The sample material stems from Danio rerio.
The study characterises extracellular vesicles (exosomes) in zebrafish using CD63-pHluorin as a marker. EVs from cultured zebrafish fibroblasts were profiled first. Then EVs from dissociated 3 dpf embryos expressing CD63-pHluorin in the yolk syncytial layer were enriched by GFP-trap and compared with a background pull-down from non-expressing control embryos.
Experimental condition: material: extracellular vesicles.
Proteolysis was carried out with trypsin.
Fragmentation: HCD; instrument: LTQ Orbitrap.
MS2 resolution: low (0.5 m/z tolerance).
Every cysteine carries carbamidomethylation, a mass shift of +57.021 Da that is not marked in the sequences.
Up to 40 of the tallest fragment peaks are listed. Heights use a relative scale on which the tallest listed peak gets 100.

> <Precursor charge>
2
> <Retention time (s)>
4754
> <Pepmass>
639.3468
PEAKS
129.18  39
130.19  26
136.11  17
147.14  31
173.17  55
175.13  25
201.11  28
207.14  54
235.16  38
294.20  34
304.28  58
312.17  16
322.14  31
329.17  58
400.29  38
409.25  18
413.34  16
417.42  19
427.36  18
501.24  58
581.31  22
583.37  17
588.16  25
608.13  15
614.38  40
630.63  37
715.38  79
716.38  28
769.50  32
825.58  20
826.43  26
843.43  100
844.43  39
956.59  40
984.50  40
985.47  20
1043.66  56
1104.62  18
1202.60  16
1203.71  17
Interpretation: SFSIQTLTAPGR (prob. 0.99)
Modifications: none
Calculated mass: 1276.6776 Da
Share of listed intensity explained: 60%
Bond coverage: 9 of 11
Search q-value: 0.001
Source protein: Uncharacterized protein si:dkey-88l16.3 isoform X1 (si:dkey-88l16.3, A0AC58GLH5)
Protein positions: 3095-3106
Organism: Danio rerio
Measured neutral mass: 1276.679 Da
Fragment annotation:
175.13,y(1)
207.14,a(2)
235.16,b(2)
294.20,a(3)
312.17,y(3)-NH3
322.14,b(3)
329.17,y(3)
400.29,y(4)
413.34,y(8)-H2O++
501.24,y(5)
614.38,y(6)
630.63,precursor-H2O++
715.38,y(7)
716.38,y(7) isotope
826.43,y(8)-NH3
843.43,y(8)
844.43,y(8) isotope
956.59,y(9)
1043.66,y(10)